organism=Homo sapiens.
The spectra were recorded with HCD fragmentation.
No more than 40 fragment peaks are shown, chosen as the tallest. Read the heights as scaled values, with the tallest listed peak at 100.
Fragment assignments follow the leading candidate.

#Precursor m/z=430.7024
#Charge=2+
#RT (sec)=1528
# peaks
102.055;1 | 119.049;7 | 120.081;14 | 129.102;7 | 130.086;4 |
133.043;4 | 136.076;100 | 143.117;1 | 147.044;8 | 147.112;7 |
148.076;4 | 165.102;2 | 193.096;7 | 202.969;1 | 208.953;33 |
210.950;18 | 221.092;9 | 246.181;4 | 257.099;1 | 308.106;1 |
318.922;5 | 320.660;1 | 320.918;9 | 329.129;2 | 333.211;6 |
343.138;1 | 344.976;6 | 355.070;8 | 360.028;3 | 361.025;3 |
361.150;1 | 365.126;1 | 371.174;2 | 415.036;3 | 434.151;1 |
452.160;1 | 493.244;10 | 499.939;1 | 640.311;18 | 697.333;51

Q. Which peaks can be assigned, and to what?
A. 147.112 (y1 +K), 246.181 (y2 +V), 333.211 (y3 +S), 493.244 (y4 +C(+57.02)), 640.311 (y5 +F), 320.660 (y5^2+), 697.333 (y6 +G), 221.092 (b2 +YG), 129.102 (y1-H2O), 130.086 (y1-NH3), 193.096 (a2), 308.106 (FC(+57.02) internal), 365.126 (GFC(+57.02) internal), 452.160 (GFC(+57.02)S internal), 120.081 (imm F), 133.043 (imm C(cam)), 136.076 (imm Y)

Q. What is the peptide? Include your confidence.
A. {"YGFC(+57.02)SVK": "99%"}

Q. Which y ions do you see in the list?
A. y1, y2, y3, y4, y5 and y6.

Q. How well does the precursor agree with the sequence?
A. That is an error of +0.5 ppm, since the calculated m/z is 430.7022.

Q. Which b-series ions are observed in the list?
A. b2.

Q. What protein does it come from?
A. Drebrin (DBN1, Q16643), residues 65 to 71.